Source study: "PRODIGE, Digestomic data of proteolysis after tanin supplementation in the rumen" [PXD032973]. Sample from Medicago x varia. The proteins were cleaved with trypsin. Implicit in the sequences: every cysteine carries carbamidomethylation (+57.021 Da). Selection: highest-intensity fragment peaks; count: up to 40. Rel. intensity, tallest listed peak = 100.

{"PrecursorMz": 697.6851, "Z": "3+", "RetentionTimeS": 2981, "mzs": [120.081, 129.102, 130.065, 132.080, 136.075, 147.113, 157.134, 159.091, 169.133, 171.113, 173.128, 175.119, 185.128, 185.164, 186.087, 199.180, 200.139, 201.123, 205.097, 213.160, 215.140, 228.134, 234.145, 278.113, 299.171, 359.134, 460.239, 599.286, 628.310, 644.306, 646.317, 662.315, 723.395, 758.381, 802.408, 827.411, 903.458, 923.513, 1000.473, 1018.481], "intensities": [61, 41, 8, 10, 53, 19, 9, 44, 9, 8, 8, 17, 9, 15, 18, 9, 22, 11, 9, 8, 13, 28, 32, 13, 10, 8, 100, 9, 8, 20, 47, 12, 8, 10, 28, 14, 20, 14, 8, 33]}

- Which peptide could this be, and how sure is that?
  FGENTIIANIDTGVWPESK, near certain

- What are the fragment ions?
  147.113 [y1], 234.145 [y2], 460.239 [y4], 646.317 [y5], 802.408 [y7], 903.458 [y8], 1018.481 [y9], 205.097 [b2], 662.315 [b6], 129.102 [y1-H2O], 628.310 [y5-H2O], 1000.473 [y9-H2O], 644.306 [b6-H2O], 157.134 [int(IA-CO)], 185.128 [int(IA)], 186.087 [int(AN)], 200.139 [int(NI-CO)], 215.140 [int(TI)], 228.134 [int(NI)], 299.171 [int(IAN)], 120.081 [imm(F)], 159.091 [imm(W)]